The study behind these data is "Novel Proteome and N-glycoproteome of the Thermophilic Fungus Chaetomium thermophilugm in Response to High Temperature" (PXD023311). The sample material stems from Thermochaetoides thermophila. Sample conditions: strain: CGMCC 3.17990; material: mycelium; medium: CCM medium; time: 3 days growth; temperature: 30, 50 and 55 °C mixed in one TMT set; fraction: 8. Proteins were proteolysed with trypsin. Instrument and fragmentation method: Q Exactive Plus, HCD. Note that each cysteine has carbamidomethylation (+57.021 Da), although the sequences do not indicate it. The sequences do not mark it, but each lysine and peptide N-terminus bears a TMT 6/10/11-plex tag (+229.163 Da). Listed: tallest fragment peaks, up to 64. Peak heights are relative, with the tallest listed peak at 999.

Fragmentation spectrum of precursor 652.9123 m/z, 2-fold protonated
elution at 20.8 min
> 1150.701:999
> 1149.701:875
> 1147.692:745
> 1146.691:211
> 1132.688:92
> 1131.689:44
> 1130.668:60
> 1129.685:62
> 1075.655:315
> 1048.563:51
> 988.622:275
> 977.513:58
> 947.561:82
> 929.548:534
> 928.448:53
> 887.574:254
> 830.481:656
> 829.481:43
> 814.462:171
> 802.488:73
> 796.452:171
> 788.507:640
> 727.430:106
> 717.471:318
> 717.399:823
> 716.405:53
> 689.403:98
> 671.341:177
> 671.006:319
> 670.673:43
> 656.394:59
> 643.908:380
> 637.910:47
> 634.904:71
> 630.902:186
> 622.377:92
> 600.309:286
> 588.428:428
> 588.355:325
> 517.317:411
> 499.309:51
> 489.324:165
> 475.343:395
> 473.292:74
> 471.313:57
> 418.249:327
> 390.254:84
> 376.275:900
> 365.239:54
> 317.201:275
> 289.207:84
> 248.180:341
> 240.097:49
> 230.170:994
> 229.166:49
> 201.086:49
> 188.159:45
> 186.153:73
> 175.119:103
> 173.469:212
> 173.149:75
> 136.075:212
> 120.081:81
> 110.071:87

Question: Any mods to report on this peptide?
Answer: Yes; deamidation on Q5.

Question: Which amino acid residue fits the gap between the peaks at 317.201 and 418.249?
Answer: The peaks are 101.048 apart, matching threonine (T) with residue mass 101.048.

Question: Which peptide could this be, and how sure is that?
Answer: STVAQ(+0.98)LVK
Assignment confidence: very strong, 99%
Alternatives: nothing close

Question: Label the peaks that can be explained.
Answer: {"201.086": "int. AQ(+0.98)", "230.170": "cleaved tag", "289.207": "a1", "317.201": "b1", "376.275": "y1", "390.254": "a2", "418.249": "b2", "475.343": "y2", "489.324": "a3", "499.309": "b3-H2O", "517.317": "b3", "588.355": "b4", "588.428": "y3", "643.908": "prec-H2O++", "689.403": "a5", "717.399": "b5", "717.471": "y4", "788.507": "y5", "802.488": "a6", "830.481": "b6", "887.574": "y6", "929.548": "b7", "988.622": "y7"}

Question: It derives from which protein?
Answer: ATP synthase subunit alpha (CTHT_0073120, G0SHR7, Chaetomium thermophilum), residues 252 to 259.